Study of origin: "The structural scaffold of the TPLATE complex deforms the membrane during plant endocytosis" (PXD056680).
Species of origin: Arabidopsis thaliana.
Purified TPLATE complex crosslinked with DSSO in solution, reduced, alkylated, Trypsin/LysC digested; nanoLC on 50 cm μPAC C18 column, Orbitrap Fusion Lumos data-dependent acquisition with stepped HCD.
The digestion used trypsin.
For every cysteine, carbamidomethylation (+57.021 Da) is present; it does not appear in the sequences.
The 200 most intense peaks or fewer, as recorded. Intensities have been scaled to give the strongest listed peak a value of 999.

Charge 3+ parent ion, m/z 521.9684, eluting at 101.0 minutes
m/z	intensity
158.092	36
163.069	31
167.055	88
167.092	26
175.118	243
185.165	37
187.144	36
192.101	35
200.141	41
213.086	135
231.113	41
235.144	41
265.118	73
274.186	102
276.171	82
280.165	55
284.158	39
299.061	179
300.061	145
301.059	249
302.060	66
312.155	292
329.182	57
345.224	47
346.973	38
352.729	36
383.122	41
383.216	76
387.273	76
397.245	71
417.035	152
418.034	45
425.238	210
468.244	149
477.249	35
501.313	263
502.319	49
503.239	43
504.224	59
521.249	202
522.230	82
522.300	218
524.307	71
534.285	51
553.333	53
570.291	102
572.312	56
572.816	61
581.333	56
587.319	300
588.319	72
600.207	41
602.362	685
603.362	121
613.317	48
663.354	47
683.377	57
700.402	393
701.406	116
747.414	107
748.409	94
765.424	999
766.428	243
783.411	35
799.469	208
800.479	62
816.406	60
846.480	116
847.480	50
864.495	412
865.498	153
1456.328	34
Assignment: FKPDVIVYTNLVR (0.99)
Modifications: none; Monoisotopic mass: 1562.8821 Da; Precursor mass error: +0.8 ppm; Intensity explained: 67%; From protein: (thale cress) hypothetical protein (AT9943_LOCUS1755, A0A7G2DWS4); Neutral mass: 1562.883 Da; Residues the ladder does not order: F1-K2, P3-V5
Identified fragments: {"175.118": "y1", "274.186": "y2", "387.273": "y3", "501.313": "y4", "602.362": "y5", "765.424": "y6", "383.216": "y6 2+", "864.495": "y7", "276.171": "b2", "587.319": "b5", "700.402": "b6", "799.469": "b7", "158.092": "y1-NH3", "747.414": "y6-H2O", "846.480": "y7-H2O", "570.291": "b5-NH3", "683.377": "b6-NH3", "345.224": "a3", "213.086": "internal-PD", "265.118": "internal-YT", "312.155": "internal-PDV", "329.182": "internal-TNL", "425.238": "internal-PDVI", "524.307": "internal-PDVIV", "502.319": "y4 iso1", "588.319": "b5 iso1", "603.362": "y5 iso1", "701.406": "b6 iso1", "766.428": "y6 iso1", "800.479": "b7 iso1", "847.480": "y7-H2O iso1", "865.498": "y7 iso1"}